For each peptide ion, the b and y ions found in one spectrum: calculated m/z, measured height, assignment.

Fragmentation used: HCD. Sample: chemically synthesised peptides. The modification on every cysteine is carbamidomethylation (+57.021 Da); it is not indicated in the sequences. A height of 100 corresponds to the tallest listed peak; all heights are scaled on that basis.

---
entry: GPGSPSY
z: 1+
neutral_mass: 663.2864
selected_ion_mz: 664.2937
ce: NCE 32
mz: [366.166, 299.135, 269.113, 155.081, 453.198, 212.103, 396.188, 483.220, 607.272]
I: [100, 15, 14, 9, 5, 3, 3, 3, 3]
label: ["y3", "b4", "y2", "b2", "y4", "b3", "b5", "b6", "y6"]

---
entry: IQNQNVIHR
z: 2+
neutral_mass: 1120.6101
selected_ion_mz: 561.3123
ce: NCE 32
mz: [880.475, 242.150, 312.178, 425.262, 175.119, 638.373, 766.432, 504.770, 440.741, 524.330, 1008.533, 356.193, 697.363, 947.506, 484.251]
I: [100, 28, 22, 22, 21, 21, 19, 18, 9, 7, 7, 4, 4, 3, 1]
label: ["y7", "b2", "y2", "y3", "y1", "y5", "y6", "y8(2+)", "y7(2+)", "y4", "y8", "b3", "b6", "b8", "b4"]

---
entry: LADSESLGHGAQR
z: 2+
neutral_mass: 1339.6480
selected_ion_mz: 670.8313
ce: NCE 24
mz: [625.316, 578.771, 521.257, 825.433, 431.236, 614.289, 568.295, 738.401, 910.427, 1156.534, 954.475, 516.230, 300.155, 1041.507, 175.119, 603.262, 185.128, 716.346, 1166.544, 303.178, 387.187, 374.215, 413.220, 773.368, 967.448, 1038.485, 477.741]
I: [100, 89, 70, 61, 54, 47, 35, 30, 26, 23, 19, 18, 16, 16, 14, 14, 12, 12, 12, 11, 11, 7, 7, 7, 7, 7, 5]
label: ["y6", "y11(2+)", "y10(2+)", "y8", "y4", "y12(2+)", "y5", "y7", "b9", "y11", "y9", "b5", "b3", "y10", "y1", "b6", "b2", "b7", "b12", "y2", "b4", "y3", "y8(2+)", "b8", "b10", "b11", "y9(2+)"]

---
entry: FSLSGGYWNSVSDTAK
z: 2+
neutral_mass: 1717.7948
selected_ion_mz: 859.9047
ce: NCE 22
mz: [1007.479, 1284.585, 1371.618, 742.854, 821.400, 521.257, 686.312, 1227.564, 435.224, 1170.543, 707.357, 235.108, 786.370, 1285.585, 712.330, 218.150, 348.192, 434.225, 1484.702, 1198.553, 1012.452, 147.113, 319.198, 620.325, 898.409, 642.796, 549.267, 1572.697, 492.245, 1400.612, 1501.659]
I: [100, 92, 92, 73, 55, 54, 44, 43, 38, 38, 29, 28, 22, 22, 19, 15, 15, 15, 13, 12, 11, 10, 10, 10, 10, 9, 8, 8, 7, 5, 5]
label: ["y9", "y12", "y13", "y14(2+)", "y8", "y5", "y13(2+)", "y11", "b4", "y10", "y7", "b2", "y15(2+)", "b12", "b7", "y2", "b3", "y4", "y14", "b11", "b9", "y1", "y3", "y6", "b8", "y12(2+)", "b6", "b15", "b5", "b13", "b14"]

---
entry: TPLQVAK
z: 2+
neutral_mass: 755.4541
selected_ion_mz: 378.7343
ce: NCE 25
mz: [328.211, 558.361, 655.414, 445.277, 147.113, 199.108, 317.218, 218.150, 440.250, 539.319, 279.684, 312.192]
I: [100, 25, 17, 10, 6, 6, 5, 4, 3, 2, 1, 1]
label: ["y6(2+)", "y5", "y6", "y4", "y1", "b2", "y3", "y2", "b4", "b5", "y5(2+)", "b3"]

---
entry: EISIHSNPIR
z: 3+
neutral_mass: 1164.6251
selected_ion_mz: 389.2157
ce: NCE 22
mz: [462.257, 362.198, 385.256, 193.132, 418.741, 586.331, 723.390, 175.119, 288.203, 518.799, 499.299, 243.134]
I: [100, 43, 16, 11, 10, 10, 5, 3, 3, 3, 2, 1]
label: ["y8(2+)", "y6(2+)", "y3", "y3(2+)", "y7(2+)", "y5", "y6", "y1", "y2", "y9(2+)", "y4", "b2"]

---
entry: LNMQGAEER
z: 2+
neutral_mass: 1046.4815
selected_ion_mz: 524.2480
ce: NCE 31
mz: [561.263, 820.362, 228.134, 689.321, 934.405, 175.119, 359.175, 304.162, 410.685, 504.241, 433.204, 544.255, 487.233]
I: [100, 81, 67, 51, 23, 16, 16, 15, 11, 8, 6, 2, 1]
label: ["y5", "y7", "b2", "y6", "y8", "y1", "b3", "y2", "y7(2+)", "y4", "y3", "b5", "b4"]

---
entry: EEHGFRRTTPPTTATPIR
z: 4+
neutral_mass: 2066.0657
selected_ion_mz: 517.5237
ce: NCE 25
mz: [385.256, 486.303, 557.341, 791.392, 705.350, 755.873, 193.132, 658.388, 470.569, 243.655, 561.613, 175.119, 288.203, 404.535, 507.249, 557.773, 841.916, 436.886, 527.930, 603.667, 329.698, 759.436, 372.184, 527.798]
I: [100, 47, 30, 26, 23, 21, 19, 17, 13, 12, 8, 5, 4, 4, 4, 4, 4, 3, 3, 3, 2, 2, 1, 1]
label: ["y3", "y4", "y5", "b14(2+)", "b12(2+)", "b13(2+)", "y3(2+)", "y6", "b12(3+)", "y4(2+)", "b15(3+)", "y1", "y2", "b10(3+)", "b8(2+)", "b9(2+)", "b15(2+)", "b11(3+)", "b14(3+)", "y16(3+)", "y6(2+)", "y7", "b9(3+)", "y10(2+)"]

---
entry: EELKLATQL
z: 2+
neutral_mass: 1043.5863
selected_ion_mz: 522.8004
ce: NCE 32
mz: [132.102, 259.092, 786.508, 785.440, 361.208, 673.424, 684.393, 260.160, 613.356, 372.177, 913.499, 500.271, 545.329]
I: [100, 53, 36, 27, 26, 26, 21, 20, 19, 13, 10, 7, 6]
label: ["y1", "b2", "y7", "b7", "y3", "y6", "b6", "y2", "b5", "b3", "b8", "b4", "y5"]

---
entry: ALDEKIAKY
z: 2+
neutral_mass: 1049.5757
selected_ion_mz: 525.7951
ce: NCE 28
mz: [866.462, 185.128, 490.277, 433.735, 741.414, 182.081, 557.293, 670.377, 751.435, 300.155, 310.176, 622.392, 381.213, 494.297, 869.509, 435.258, 979.546, 376.221, 429.198]
I: [100, 41, 33, 29, 29, 27, 21, 21, 19, 16, 15, 13, 12, 10, 9, 7, 6, 5, 5]
label: ["y7", "b2", "y8(2+)", "y7(2+)", "b7", "y1", "b5", "b6", "y6", "b3", "y2", "y5", "y3", "y4", "b8", "b8(2+)", "y8", "y6(2+)", "b4"]

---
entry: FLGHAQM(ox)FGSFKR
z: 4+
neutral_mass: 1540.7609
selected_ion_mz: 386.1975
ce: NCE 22
mz: [427.877, 465.571, 408.870, 544.271, 455.240, 594.336, 537.314, 261.160, 444.723, 175.119, 450.282, 508.753, 297.672, 303.214, 371.206, 612.801, 641.311, 741.404, 269.161, 363.183]
I: [100, 87, 18, 14, 10, 8, 5, 4, 4, 3, 3, 3, 2, 2, 2, 2, 2, 2, 1, 1]
label: ["y11(3+)", "y12(3+)", "y10(3+)", "y9(2+)", "b4", "y5", "y4", "b2", "y7(2+)", "y1", "y3", "y8(2+)", "y5(2+)", "y2", "y6(2+)", "y10(2+)", "y11(2+)", "y6", "y4(2+)", "y9(3+)"]